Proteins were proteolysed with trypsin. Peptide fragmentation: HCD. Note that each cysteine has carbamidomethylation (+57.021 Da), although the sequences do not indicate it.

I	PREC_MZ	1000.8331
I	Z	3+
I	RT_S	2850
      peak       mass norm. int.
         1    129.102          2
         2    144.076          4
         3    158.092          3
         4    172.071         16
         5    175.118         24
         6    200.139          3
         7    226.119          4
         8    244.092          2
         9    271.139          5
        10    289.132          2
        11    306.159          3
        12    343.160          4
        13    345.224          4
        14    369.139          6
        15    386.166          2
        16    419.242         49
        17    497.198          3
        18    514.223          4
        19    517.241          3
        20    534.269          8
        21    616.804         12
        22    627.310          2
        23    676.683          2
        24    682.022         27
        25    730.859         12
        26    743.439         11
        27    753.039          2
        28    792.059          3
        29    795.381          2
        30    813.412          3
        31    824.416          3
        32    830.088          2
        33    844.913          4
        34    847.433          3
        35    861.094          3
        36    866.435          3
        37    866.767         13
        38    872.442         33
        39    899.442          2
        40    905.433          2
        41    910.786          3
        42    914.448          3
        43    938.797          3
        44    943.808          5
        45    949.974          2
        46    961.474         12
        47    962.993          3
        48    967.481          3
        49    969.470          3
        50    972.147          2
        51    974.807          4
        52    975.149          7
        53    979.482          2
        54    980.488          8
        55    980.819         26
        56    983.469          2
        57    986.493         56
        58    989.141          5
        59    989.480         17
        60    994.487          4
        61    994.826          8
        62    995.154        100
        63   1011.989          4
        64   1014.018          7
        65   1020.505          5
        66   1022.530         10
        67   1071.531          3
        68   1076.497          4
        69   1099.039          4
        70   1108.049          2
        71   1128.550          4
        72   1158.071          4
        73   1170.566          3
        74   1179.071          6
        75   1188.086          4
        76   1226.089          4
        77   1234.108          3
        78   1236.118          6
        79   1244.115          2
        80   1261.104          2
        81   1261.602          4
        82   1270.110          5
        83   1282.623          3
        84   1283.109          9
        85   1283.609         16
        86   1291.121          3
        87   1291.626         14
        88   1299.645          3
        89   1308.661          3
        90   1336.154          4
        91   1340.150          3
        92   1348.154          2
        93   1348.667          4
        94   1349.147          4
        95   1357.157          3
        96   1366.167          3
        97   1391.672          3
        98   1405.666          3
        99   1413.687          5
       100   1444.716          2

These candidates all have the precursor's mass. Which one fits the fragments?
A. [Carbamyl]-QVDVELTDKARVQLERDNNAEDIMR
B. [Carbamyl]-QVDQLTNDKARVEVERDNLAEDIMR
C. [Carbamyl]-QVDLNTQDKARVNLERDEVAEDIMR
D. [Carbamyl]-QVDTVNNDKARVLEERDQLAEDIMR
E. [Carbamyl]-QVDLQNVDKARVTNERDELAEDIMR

B fits best. Count the b and y ions that match: 12 for A, 23 for B, 14 for C, 14 for D and 13 for E.

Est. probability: 99%
Peak annotations: 144.076 [a1+], 158.092 [y1-NH3+], 172.071 [b1+], 175.118 [y1+], 200.139 [internal-KA], 244.092 [internal-DQ], 271.139 [b2+], 289.132 [y2-NH3+], 306.159 [y2+], 343.160 [internal-VDQ], 369.139 [b3-NH3+], 386.166 [b3+], 419.242 [y3+], 497.198 [b4-NH3+], 514.223 [b4+], 517.241 [y4-NH3+], 534.269 [y4+], 616.804 [y10++], 627.310 [b5+], 730.859 [y12++], 795.381 [y13++], 844.913 [y14++], 847.433 [y7+], 872.442 [y22+++], 910.786 [y23+++], 914.448 [y15-NH3++], 943.808 [y24+++], 949.974 [y16-NH3++], 961.474 [y8+], 962.993 [b16++], 994.826 [precursor-H2O+++], 995.154 [precursor-NH3+++], 1011.989 [b17-NH3++], 1014.018 [y17-NH3++], 1020.505 [b17++], 1022.530 [y17++], 1071.531 [y18-NH3++], 1076.497 [y9+], 1128.550 [y19-NH3++], 1179.071 [y20-NH3++], 1234.108 [b21++], 1282.623 [b22-H2O++], 1283.109 [b22-NH3++], 1283.609 [b22-NH3++ isotope], 1291.626 [b22++], 1299.645 [y22-NH3++], 1348.154 [b23++], 1348.667 [b23++ isotope], 1357.157 [y23-NH3++], 1413.687 [b24++]